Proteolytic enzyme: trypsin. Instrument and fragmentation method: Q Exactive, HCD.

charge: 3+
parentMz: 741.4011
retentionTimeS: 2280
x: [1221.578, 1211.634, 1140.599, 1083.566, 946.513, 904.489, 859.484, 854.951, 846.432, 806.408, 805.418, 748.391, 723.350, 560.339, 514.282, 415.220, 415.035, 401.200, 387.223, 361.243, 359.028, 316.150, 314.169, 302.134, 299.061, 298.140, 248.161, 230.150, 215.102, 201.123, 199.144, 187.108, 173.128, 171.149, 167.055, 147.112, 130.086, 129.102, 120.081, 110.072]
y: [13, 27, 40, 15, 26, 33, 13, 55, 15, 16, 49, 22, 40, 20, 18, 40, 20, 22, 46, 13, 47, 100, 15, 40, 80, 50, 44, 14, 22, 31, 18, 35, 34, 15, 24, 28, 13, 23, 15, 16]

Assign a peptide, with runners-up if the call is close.
LSDVVVNGNLAGHSAEVAQITK 99%

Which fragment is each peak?
m/z 110.07: imm. H
m/z 129.10: y1-18
m/z 130.09: y1-17
m/z 147.11: y1
m/z 171.15: internal VV-28
m/z 173.13: a2
m/z 187.11: internal DV-28
m/z 199.14: internal VV
m/z 201.12: b2
m/z 215.10: internal DV
m/z 230.15: y2-18
m/z 248.16: y2
m/z 298.14: b3-18
m/z 302.13: internal SDV
m/z 314.17: internal DVV
m/z 316.15: b3
m/z 361.24: y3
m/z 387.22: a4
m/z 401.20: internal SDVV
m/z 415.22: b4
m/z 514.28: b5
m/z 560.34: y5
m/z 748.39: y15^2
m/z 805.42: y16^2
m/z 846.43: y17-17^2
m/z 854.95: y17^2
m/z 859.48: y8
m/z 904.49: y18^2
m/z 946.51: y9
m/z 1083.57: y10
m/z 1140.60: y11
m/z 1211.63: y12

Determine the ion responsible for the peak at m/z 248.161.
m/z 248.161 corresponds to y2, i.e. the last 2 residues (TK), charge 1+.

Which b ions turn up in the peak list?
b2, b3, b4 and b5.